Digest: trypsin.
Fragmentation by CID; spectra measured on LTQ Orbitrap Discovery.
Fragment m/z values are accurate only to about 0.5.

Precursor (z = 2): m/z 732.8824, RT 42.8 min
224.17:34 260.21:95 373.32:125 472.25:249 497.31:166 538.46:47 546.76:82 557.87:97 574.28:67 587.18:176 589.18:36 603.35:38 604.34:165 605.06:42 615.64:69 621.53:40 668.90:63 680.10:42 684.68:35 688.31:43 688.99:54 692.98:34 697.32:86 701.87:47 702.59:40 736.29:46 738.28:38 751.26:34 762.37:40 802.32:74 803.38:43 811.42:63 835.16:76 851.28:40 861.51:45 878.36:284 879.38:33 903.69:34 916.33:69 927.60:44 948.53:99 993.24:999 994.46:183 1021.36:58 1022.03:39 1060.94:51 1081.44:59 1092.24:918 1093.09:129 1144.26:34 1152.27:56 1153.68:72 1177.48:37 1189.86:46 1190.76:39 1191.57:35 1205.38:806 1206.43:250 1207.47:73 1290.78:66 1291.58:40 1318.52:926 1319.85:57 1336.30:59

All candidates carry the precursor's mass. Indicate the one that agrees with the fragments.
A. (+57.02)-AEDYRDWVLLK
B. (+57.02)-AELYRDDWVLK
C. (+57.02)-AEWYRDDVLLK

The answer is (+57.02)-AEWYRDDVLLK, option C. b and y ions matched in the spectrum: 14 for A, 8 for B and 18 for C.

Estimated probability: 85%
Identified fragments:
mz,ion
260.21,y2
373.32,y3
472.25,y4
497.31,b7++
546.76,b8++
587.18,y5
589.18,b4-H2O
604.34,y9++
668.90,y10++
878.36,b6
879.38,b6 iso1
993.24,b7
1021.36,y8
1092.24,b8
1093.09,b8 iso1
1177.48,a9
1205.38,b9
1206.43,b9 iso1
1318.52,b10